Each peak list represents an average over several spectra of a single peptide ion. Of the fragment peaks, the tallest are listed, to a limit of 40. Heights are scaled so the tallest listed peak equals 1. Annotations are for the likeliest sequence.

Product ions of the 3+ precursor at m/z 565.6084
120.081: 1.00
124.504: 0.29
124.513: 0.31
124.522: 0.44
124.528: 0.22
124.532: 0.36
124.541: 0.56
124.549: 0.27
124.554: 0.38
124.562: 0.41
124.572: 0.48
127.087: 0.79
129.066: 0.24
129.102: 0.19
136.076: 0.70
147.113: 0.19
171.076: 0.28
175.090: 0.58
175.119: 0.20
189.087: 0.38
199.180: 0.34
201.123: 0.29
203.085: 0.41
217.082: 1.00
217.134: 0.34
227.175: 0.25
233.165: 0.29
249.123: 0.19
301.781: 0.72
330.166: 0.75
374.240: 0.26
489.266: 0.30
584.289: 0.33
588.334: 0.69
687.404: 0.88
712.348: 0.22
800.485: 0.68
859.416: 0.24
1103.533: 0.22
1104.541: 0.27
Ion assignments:
m/z 175.119: y1 +R
m/z 584.289: y5
m/z 712.348: y6 +Q
m/z 859.416: y7 +F
m/z 1103.533: y9 +PF
m/z 203.085: b2 +AM
m/z 175.090: a2
m/z 120.081: immonium F
m/z 1104.541: y9 M+1
Peptide call: AMIFEPFFQGSHQR
ID confidence: very likely
Modifications: none
Share of listed intensity explained: 21%
Protein match: Sensor histidine kinase GlrK (glrK, P52101)
Position in protein: 414-427

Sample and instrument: The sample was taken from Escherichia coli. Method used for fragmentation: HCD.